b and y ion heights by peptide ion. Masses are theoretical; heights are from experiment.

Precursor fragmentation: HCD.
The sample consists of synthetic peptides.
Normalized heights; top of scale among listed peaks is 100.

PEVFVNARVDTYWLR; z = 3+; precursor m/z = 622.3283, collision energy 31
175.119;8 <y1>
227.103;63 <b2>
326.171;16 <b3>
457.248;1 <b8++>
473.239;3 <b4>
590.317;3 <y9++>
647.339;13 <y10++>
696.873;21 <y11++>
738.393;9 <y5>
770.407;64 <y12++>
819.941;100 <y13++>
853.420;2 <y6>
884.462;58 <y14++>
952.489;2 <y7>

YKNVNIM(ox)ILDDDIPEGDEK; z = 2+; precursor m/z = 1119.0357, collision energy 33
147.113;2 <y1>
276.155;8 <y2>
292.166;12 <b2>
391.182;2 <y3>
406.208;12 <b3>
448.204;14 <y4>
505.277;8 <b4>
577.246;3 <y5>
619.320;2 <b5>
674.299;100 <y6>
732.404;13 <b6>
787.383;19 <y7>
879.439;2 <b7>
902.410;7 <y8>
992.523;7 <b8>
1017.437;7 <y9>
1132.464;10 <y10>
1245.548;13 <y11>
1358.632;9 <y12>
1450.688;3 <b12>
1505.668;7 <y13>
1563.772;2 <b13>
1732.795;2 <y15>

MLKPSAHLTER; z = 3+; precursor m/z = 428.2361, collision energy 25
175.119;7 <y1>
245.132;8 <b2>
304.162;3 <y2>
328.180;7 <y5++>
363.698;3 <y6++>
383.207;10 <b7++>
405.209;20 <y3>
407.214;10 <y7++>
455.741;100 <y8++>
518.293;24 <y4>
519.788;60 <y9++>
576.330;13 <y10++>
628.349;4 <b6>
655.352;6 <y5>
726.389;3 <y6>
765.408;2 <b7>
813.421;8 <y7>
910.474;25 <y8>

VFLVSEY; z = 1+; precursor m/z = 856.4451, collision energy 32
182.081;4 <y1>
247.144;100 <b2>
311.124;3 <y2>
360.228;71 <b3>
398.156;5 <y3>
459.297;3 <b4>
497.224;2 <y4>
546.329;2 <b5>

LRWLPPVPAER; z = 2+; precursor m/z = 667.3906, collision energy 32
175.119;93 <y1>
270.192;25 <b2>
333.708;9 <b5++>
382.234;8 <b6++>
383.216;16 <y7++>
456.272;6 <b3>
472.251;9 <y4>
569.356;22 <b4>
610.849;6 <y10++>
668.373;14 <y6>
765.425;100 <y7>
862.530;35 <b7>
878.509;19 <y8>
1064.589;55 <y9>
1159.662;22 <b10>

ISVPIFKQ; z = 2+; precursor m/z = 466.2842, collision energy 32
147.076;7 <y1>
201.123;41 <b2>
275.171;27 <y2>
316.692;39 <y5++>
366.226;3 <y6++>
397.245;2 <b4>
422.240;30 <y3>
535.324;9 <y4>
632.377;100 <y5>
731.445;10 <y6>
818.477;14 <y7>

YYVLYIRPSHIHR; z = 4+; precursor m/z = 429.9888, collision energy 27
175.119;6 <y1>
213.135;1 <y3++>
312.178;3 <y2>
327.134;5 <b2>
393.556;6 <y9+++>
425.262;4 <y3>
431.251;13 <y10+++>
451.757;3 <y7++>
464.274;8 <y11+++>
508.299;19 <y8++>
518.628;2 <y12+++>
589.831;96 <y9++>
646.373;100 <y10++>
695.907;11 <y11++>
746.406;3 <y6>

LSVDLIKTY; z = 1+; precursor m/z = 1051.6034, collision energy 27
201.123;5 <b2>
283.129;6 <y2>
300.192;3 <b3>
411.224;100 <y3>
415.219;73 <b4>
524.308;35 <y4>
528.303;99 <b5>
637.392;11 <y5>
641.387;44 <b6>
752.419;9 <y6>
769.482;19 <b7>
851.487;4 <y7>
870.529;91 <b8>
938.519;2 <y8>

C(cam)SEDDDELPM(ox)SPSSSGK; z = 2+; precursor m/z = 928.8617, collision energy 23
204.134;2 <y2>
248.070;2 <b2>
291.166;2 <y3>
377.113;3 <b3>
378.198;1 <y4>
492.139;4 <b4>
562.283;11 <y6>
607.166;4 <b5>
649.315;7 <y7>
722.193;4 <b6>
796.351;2 <y8>
805.330;1 <y15++>
851.236;10 <b7>
893.403;100 <y9>
964.320;38 <b8>
1006.487;12 <y10>
1135.530;4 <y11>
1208.408;3 <b10>
1250.557;4 <y12>
1295.440;5 <b11>
1365.584;3 <y13>
1480.611;4 <y14>
1609.653;2 <y15>
1653.589;1 <b15>